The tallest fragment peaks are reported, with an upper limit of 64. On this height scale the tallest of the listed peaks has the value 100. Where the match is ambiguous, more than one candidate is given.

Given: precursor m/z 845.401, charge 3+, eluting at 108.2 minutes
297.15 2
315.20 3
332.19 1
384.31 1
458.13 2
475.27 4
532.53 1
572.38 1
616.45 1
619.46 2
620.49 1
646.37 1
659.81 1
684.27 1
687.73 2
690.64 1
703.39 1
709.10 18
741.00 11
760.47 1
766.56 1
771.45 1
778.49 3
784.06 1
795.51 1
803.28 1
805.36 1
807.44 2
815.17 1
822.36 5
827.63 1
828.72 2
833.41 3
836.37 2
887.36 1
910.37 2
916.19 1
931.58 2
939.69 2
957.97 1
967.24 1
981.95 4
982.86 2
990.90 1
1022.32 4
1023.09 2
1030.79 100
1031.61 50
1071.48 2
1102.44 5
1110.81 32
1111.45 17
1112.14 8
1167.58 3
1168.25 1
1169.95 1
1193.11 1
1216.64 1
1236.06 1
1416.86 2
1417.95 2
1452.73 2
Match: NSLC(cam)PSGSNVISNLFKEDC(cam)HQK [fairly confident]
Modified residues: carbamidomethylation on C4 and carbamidomethylation on C19; Calculated monoisotopic mass: 2533.1690 Da
Matched peaks: b3 = 315.20 | b4 = 475.27 | y19^3 = 741.00 | y20^3 = 778.49 | y15^2 = 910.37 | y18^2 = 1030.79 | y19^2 = 1110.81 | b11-H2O = 1111.45

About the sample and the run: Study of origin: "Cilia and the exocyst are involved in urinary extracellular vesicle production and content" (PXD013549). The sample was prepared from Canis lupus familiaris. Experimental condition: strain: MDCK; material: extracellular vesicles from conditioned medium; medium: MEM with 5% exosome-depleted FBS; extract: ultracentrifugation pellet, tryptic digest. Protease: trypsin. Acquisition instrument: LTQ Orbitrap Elite. Fragment tolerance: 0.5 m/z.